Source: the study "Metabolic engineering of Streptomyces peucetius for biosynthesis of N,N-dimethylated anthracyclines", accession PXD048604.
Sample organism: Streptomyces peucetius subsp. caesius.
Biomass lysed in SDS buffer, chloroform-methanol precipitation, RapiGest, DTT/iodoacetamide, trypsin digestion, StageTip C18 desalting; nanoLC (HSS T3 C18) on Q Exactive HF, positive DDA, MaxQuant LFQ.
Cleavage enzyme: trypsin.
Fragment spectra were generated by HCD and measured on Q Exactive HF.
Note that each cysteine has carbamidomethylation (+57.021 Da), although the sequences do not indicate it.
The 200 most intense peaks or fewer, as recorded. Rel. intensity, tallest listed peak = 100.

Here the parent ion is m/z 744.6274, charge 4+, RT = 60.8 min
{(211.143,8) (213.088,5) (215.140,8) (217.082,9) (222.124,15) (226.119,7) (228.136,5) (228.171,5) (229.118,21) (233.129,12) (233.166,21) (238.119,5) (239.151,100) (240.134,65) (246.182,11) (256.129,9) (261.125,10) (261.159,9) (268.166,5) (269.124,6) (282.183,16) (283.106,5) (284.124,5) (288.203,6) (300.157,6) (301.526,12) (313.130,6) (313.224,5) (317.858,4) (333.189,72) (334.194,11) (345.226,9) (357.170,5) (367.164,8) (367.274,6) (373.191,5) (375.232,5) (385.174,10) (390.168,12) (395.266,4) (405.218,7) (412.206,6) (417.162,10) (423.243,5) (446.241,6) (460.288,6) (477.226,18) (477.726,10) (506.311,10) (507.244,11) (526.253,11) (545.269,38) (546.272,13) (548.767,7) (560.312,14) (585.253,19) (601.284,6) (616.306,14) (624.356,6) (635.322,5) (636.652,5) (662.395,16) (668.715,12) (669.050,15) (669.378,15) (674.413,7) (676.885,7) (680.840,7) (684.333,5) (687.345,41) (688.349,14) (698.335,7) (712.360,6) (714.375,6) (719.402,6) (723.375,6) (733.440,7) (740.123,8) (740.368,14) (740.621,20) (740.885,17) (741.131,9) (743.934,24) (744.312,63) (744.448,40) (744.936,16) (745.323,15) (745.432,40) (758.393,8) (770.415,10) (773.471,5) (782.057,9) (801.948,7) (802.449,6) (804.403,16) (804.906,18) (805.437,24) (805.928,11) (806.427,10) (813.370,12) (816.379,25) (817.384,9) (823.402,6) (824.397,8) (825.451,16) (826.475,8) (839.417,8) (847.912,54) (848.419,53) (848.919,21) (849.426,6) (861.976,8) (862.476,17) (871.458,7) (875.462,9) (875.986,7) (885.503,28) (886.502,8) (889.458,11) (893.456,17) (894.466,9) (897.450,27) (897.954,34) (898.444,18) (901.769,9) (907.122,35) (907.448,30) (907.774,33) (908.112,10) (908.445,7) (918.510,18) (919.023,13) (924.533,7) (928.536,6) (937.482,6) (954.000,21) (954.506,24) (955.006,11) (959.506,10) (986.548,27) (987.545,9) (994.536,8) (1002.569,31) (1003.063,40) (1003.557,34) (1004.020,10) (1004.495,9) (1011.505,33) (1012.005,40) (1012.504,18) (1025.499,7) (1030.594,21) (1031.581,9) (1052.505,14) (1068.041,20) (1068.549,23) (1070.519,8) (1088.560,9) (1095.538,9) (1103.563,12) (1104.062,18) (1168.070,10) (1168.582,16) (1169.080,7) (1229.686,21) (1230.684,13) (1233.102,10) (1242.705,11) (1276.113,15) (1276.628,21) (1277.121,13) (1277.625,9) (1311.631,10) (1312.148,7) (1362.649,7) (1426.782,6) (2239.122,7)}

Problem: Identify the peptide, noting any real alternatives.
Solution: QKPASEEAIDLVSGALRDAAHEAAPDGTR, probability 99%

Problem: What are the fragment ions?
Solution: 239.151 is b2-H2O+, 333.189 is y3+, 240.134 is b2-NH3+, 847.912 is y17++, 848.419 is y17++ isotope, 687.345 is y7+, 1012.005 is y20++ isotope, 545.269 is y5+, 907.122 is y27+++, 897.954 is y18++ isotope, 1011.505 is y20++, 897.450 is y18++, 816.379 is y8+, 805.437 is b16++, 954.506 is y19++ isotope, 1068.549 is y21++ isotope, 954.000 is y19++, 229.118 is internal ID, 848.919 is y17++ 2nd isotope, 1068.041 is y21++, 585.253 is internal PASEEA, 477.226 is y9++, 804.906 is y16++ isotope, 1012.504 is y20++ 2nd isotope, 1104.062 is y22++ isotope, 804.403 is y16++, 1276.113 is y25++, 740.368 is y14++, 688.349 is y7+ isotope, 1052.505 is b10-NH3+, 616.306 is y6+, 546.272 is y5+ isotope, 1103.563 is y22++, 955.006 is y19++ 2nd isotope, 526.253 is b10-H2O++, 334.194 is y3+ isotope, 477.726 is y9++ isotope, 1311.631 is y26++, 1168.070 is y23++, 385.174 is internal PASE, 417.162 is internal ASEE, 817.384 is y8+ isotope, 1095.538 is y11+, 256.129 is internal PAS, 217.082 is internal SE, 839.417 is y17-NH3++, 740.123 is parent-H2O++++, 849.426 is y17++ 3rd isotope, 937.482 is b9-NH3+, 412.206 is b8-H2O++, 712.360 is y21+++, 823.402 is b8-H2O+, 300.157 is internal AID, 238.119 is internal PAS-H2O, 284.124 is internal APD, 213.088 is internal PD

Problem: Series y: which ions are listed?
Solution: y3, y5, y6, y7, y8, y9, y11, y14, y16, y17, y18, y19, y20, y21, y22, y23, y25, y26 and y27.

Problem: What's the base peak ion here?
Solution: The ion b2-H2O+ gives the peak at m/z 239.151; it corresponds to the first 2 residues (QK), charge 1+ after loss of water.